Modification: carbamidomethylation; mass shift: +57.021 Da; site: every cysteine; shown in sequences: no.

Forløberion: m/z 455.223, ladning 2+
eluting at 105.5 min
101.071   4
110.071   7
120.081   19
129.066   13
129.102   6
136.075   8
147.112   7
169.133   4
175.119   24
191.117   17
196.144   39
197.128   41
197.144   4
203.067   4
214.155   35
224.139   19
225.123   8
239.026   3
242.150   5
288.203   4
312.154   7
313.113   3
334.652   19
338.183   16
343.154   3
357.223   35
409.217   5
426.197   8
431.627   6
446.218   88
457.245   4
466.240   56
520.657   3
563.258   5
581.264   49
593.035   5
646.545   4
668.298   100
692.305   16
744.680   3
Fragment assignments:
mz,ion
101.071,a(1)
129.066,internal-GA
136.075,imm Y
175.119,y(1)
203.067,internal-SN[Deamidated]
214.155,a(2)
224.139,b(2)-H2O
225.123,b(2)-NH3
242.150,b(2)
312.154,b(3)-NH3
334.652,y(6)(2+)
338.183,y(2)
409.217,y(3)
426.197,b(4)-H2O
446.218,p-H2O(2+)
466.240,y(4)
581.264,y(5)
668.298,y(6)
Peptide: QISN[Deamidated]GAYR (confidence 99%)
Chemical formula: C38H60N12O14 | Intensity explained: 66% | Bond coverage: 6 of 7 | Organism: Homo sapiens | Neutral mass: 908.431 Da | Order taken from the database: Q1-I2

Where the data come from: The sample material stems from Homo sapiens. Conditions of this sample: extract: multidrug inhibitor bead kinase enrichment; method: 2 m monolithic silica-C18 column, Q Exactive. Protein cleavage by trypsin. Method used for fragmentation: HCD.